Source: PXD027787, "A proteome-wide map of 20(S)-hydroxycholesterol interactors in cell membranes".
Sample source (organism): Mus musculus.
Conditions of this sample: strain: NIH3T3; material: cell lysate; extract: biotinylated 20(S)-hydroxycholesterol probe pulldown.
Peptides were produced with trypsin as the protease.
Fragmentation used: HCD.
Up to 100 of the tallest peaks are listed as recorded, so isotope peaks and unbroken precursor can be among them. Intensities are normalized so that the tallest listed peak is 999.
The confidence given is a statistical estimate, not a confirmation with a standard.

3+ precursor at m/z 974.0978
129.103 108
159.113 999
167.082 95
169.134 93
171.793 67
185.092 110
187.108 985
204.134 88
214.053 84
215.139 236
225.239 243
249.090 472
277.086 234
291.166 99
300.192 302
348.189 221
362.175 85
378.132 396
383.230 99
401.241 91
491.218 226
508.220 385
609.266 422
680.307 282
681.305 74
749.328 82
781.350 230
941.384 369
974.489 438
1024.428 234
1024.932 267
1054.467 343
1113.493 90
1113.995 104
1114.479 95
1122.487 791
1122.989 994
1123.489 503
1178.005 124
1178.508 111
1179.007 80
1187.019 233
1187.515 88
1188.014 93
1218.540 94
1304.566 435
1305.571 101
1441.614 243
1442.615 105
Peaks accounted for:
204.13 y2 +GK
291.17 y3 +S
348.19 y4 +G
508.22 y5 +C[Carbamidomethyl]
609.27 y6 +T
680.31 y7 +A
781.35 y8 +T
941.38 y9 +C[Carbamidomethyl]
1054.47 y10 +L
1304.57 y12 +SY
1441.61 y13 +H
1024.43 y18^2
1122.49 y20^2 +PV
1187.02 y21^2 +E
187.11 b2 +SV
300.19 b3 +L
401.24 b4 +T
129.10 y1-18
1113.49 y20-18^2
1178.01 y21-18^2
383.23 b4-18
159.11 a2
215.14 LT internal
249.09 TM[Oxidation] internal
277.09 M[Oxidation]E internal
362.18 LTM[Oxidation] internal
378.13 TM[Oxidation]E internal
491.22 LTM[Oxidation]E internal
681.31 y7 13C
1024.93 y18^2 13C
1114.00 y20-18^2 13C
1122.99 y20^2 13C
1123.49 y20^2 13C2
1178.51 y21-18^2 13C
1179.01 y21-18^2 13C2
1187.52 y21^2 13C
1188.01 y21^2 13C2
1305.57 y12 13C
1442.62 y13 13C
Hits: {"SVLTM[Oxidation]EPVSFENEHSYLC[Carbamidomethyl]TATC[Carbamidomethyl]GSGK": "99%"}
Mods: oxidation on M5, carbamidomethylation on C18 and carbamidomethylation on C22
Formula: C122H190N32O45S3
Backbone bonds with an ion: 17 of 25
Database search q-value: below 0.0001
Precursor neutral mass: 2919.272 Da
Residues whose order the peaks leave open: S1-V2, P7-V8, S9-E13, S15-Y16, G25-K26